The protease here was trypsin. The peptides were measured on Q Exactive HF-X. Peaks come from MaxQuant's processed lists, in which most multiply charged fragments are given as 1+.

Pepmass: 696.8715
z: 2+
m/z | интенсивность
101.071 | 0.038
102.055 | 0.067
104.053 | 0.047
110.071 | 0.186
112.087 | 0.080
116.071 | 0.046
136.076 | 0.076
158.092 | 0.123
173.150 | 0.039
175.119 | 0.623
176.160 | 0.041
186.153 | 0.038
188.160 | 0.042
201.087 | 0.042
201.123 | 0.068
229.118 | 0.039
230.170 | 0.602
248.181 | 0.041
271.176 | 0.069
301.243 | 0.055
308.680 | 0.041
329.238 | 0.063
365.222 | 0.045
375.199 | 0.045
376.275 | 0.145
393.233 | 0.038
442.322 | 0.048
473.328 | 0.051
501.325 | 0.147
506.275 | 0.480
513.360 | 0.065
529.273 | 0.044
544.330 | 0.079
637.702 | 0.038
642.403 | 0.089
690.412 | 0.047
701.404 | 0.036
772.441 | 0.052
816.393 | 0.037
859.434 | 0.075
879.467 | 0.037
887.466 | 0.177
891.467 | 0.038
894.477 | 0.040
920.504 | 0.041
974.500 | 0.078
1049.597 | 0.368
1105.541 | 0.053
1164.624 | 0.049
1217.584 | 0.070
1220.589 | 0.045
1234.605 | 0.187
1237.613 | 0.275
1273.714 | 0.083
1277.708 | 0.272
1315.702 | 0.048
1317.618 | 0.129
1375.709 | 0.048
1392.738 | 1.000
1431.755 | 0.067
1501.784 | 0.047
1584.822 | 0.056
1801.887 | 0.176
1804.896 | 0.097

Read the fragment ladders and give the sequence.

Given a precursor m/z of 696.8715 and a charge of 2+, the neutral mass equals 1391.728 Da.

Reading from the C-terminal end, the y series starts at water plus a proton (19.018):
y1 175.119: +156.101 = R
y? 506.275: +331.156 = an unassigned stretch
y? 1049.597: +543.322 = a mass that would fit K(+229.16) + W
y? 1164.624: +115.027 = D
y? 1277.708: +113.084 = L/I
Taking the last y ion from MH+ leaves 115.03 = D

b ladder as read from the N-terminus, with a proton (1.007) as the base:
b2 229.118: +228.111 = a mass that would fit D + L/I, or E + V, or M + P
b4 701.404: +472.286 = a mass that would fit D + K(+229.16)
b5 772.441: +71.037 = A
b6 887.466: +115.025 = D
b7 974.500: +87.034 = S
b8 1105.541: +131.041 = M
Remaining mass between the last b ion and MH+ - H2O: 269.18 = a mass that would fit L/I + R

b 701.404 plus y 1049.597 differs from the neutral mass plus two protons by 357.26 = K(+229.16)
b 1105.541 plus y 175.119 differs from the neutral mass plus two protons by 113.08 = L/I

The spectrum is assigned to DLDK[+229.1629]ADSMIR, calculated mass 1391.728 Da. Caveat: nothing in these steps tells L from I.

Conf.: secure, 99%
Matched peaks:
| m/z | ion |
|---|---|
| 104.053 | Imm-M |
| 112.087 | Imm-R-NH3 |
| 158.092 | y1-NH3+ |
| 175.119 | y1+ |
| 201.123 | a2+ |
| 229.118 | b2+ |
| 230.170 | cleaved tag |
| 271.176 | y2-NH3+ |
| 506.275 | y4+ |
| 544.330 | internal DK[+229.1629]A |
| 701.404 | b4+ |
| 772.441 | b5+ |
| 887.466 | b6+ |
| 974.500 | b7+ |
| 1049.597 | y7+ |
| 1105.541 | b8+ |
| 1164.624 | y8+ |
| 1277.708 | y9+ |
| 1392.738 | p+ |